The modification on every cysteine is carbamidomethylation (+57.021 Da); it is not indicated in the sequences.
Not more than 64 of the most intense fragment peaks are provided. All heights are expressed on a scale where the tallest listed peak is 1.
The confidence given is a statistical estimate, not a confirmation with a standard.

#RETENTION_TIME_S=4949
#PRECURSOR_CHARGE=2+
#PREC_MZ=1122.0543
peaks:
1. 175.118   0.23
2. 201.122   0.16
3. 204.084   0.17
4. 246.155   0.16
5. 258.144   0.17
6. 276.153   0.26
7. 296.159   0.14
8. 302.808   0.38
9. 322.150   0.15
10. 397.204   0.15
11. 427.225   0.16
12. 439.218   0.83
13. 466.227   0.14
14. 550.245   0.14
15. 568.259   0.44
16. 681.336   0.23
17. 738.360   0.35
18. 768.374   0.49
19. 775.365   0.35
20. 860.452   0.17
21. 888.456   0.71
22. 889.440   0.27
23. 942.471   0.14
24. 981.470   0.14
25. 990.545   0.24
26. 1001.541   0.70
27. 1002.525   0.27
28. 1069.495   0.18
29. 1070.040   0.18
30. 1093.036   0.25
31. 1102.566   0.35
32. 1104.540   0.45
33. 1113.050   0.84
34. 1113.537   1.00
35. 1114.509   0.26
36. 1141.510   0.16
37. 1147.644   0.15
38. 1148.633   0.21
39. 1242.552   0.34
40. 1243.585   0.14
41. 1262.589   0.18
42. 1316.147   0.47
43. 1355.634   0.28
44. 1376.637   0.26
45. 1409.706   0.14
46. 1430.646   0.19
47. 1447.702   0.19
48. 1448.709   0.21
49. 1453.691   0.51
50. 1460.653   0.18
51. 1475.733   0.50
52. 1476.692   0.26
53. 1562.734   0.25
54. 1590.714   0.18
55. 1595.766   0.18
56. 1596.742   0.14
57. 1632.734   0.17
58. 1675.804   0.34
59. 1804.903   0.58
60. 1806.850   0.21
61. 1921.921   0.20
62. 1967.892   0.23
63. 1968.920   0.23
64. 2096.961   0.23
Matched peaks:
276.153: y2 +EK
439.218: y3 +Y
568.259: y4 +E
681.336: y5 +L
768.374: y6 +S
981.470: y8 +NV
1141.510: y9 +C
1242.552: y10 +T
1355.634: y11 +L
427.225: b3 +[+42.0106]-RVE
775.365: b6 +NAY
888.456: b7 +I
1001.541: b8 +L
1102.566: b9 +T
1262.589: b10 +C
1376.637: b11 +N
1475.733: b12 +V
738.360: b12^2+
1562.734: b13 +S
1675.804: b14 +L
1804.903: b15 +E
1967.892: b16 +Y
2096.961: b17 +E
258.144: y2-H2O
550.245: y4-H2O
860.452: a7
1113.050: parent-H2O^2+
1113.537: parent-NH3^2+
201.122: int(SL)
Leading candidate: [+42.0106]-RVENAYILTCNVSLEYEK
Certainty: 55%

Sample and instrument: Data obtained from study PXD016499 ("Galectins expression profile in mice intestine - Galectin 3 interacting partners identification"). The sample was taken from Mus musculus. Sample details: strain: C57BL/6; material: jejunum enterocytes. Digestion: trypsin. Fragmentation method: HCD.